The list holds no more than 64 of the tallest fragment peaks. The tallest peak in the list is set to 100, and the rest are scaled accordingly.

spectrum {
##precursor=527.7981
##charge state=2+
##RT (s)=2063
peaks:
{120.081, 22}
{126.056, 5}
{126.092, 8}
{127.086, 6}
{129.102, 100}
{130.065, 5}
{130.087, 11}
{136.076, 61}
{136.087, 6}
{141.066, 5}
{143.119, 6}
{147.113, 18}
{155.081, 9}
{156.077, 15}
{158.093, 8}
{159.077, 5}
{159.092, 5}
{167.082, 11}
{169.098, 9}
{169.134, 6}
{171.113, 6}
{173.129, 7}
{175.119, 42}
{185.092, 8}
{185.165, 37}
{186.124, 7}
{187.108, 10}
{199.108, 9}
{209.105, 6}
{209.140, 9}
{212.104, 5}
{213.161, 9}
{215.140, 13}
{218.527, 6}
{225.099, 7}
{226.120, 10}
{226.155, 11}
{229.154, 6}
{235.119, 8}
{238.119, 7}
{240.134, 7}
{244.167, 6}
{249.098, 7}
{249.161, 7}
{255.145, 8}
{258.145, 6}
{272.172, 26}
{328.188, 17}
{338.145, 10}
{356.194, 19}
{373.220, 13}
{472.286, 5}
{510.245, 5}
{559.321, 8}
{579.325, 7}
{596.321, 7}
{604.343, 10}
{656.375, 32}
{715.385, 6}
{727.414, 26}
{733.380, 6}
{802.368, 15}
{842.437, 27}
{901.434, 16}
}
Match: IVDAPSVPTR [99%]
Molecular formula: C46H79N13O15 | Calculated mass: 1053.5819 Da | Precursor error: -0.2 ppm | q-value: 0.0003 | Precursor neutral mass: 1053.582 Da | Order taken from the database: I1-V2, P8-T9
Peak labels: {"y1": 175.119, "a2": 185.165, "y6": 656.375, "y8": 842.437, "y7": 727.414, "y3-17": 356.194, "b3": 328.188, "y3": 373.220, "b2": 213.161, "y1-17": 158.093, "y5": 559.321, "y4": 472.286}

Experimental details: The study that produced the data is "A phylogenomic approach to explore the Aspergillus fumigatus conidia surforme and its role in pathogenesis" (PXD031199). Recorded for this sample: material: conidial surface peptides (trypsin shaving); medium: potato dextrose agar. The digest was prepared with trypsin. Instrument of acquisition: Q Exactive HF.